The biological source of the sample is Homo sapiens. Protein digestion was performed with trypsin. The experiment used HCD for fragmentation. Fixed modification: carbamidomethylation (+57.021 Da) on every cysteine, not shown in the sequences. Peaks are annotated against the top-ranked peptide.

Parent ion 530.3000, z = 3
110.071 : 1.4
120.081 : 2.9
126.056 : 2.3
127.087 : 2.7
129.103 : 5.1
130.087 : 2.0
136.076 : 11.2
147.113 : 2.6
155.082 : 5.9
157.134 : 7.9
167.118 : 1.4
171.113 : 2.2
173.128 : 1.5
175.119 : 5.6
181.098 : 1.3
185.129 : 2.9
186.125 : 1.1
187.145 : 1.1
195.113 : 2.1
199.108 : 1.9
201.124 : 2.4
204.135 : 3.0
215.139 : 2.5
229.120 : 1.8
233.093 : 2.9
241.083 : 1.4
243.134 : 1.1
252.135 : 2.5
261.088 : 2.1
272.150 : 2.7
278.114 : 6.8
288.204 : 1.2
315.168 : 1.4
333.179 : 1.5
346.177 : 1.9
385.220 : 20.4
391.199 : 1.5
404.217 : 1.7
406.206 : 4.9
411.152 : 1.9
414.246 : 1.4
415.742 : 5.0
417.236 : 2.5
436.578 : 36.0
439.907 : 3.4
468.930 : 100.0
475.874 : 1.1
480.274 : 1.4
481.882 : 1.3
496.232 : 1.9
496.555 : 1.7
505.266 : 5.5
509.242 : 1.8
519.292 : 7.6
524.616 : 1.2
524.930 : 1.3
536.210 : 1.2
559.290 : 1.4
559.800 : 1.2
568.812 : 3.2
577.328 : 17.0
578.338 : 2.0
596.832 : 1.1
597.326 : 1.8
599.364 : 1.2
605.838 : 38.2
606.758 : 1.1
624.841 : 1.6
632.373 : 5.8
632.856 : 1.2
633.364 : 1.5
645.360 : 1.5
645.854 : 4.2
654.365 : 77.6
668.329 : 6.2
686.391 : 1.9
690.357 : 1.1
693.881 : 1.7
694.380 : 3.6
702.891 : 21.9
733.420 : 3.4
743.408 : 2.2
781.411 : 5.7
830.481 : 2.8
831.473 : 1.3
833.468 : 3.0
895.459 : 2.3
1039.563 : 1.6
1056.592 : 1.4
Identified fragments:
175.12	y1 +R
288.20	y2 +L
480.27	y9^2
1056.59	y10 +P
577.33	y11^2 +P
605.84	y12^2 +G
654.37	y13^2 +P
436.58	y13^3
702.89	y14^2 +P
468.93	y14^3
185.13	b2 +AL
1039.56	y10-NH3
568.81	y11-NH3^2
596.83	y12-H2O^2
597.33	y12-NH3^2
645.36	y13-H2O^2
645.85	y13-NH3^2
693.88	y14-H2O^2
694.38	y14-NH3^2
167.12	b2-H2O
157.13	a2
252.14	PPG internal
Call: ALPPGPPTGATANRLR (90%)
Modifications: none
Molecular formula: C69H117N23O20
Calculated monoisotopic mass: 1587.8845 Da
Mass error: -4.0 ppm
Matched intensity: 63%
Protein: Casein kinase I isoform epsilon (CSNK1E, P49674)
Location: 327-342
Species: Homo sapiens
Neutral mass: 1587.878 Da
Order taken from the database: A1-L2, T8-R14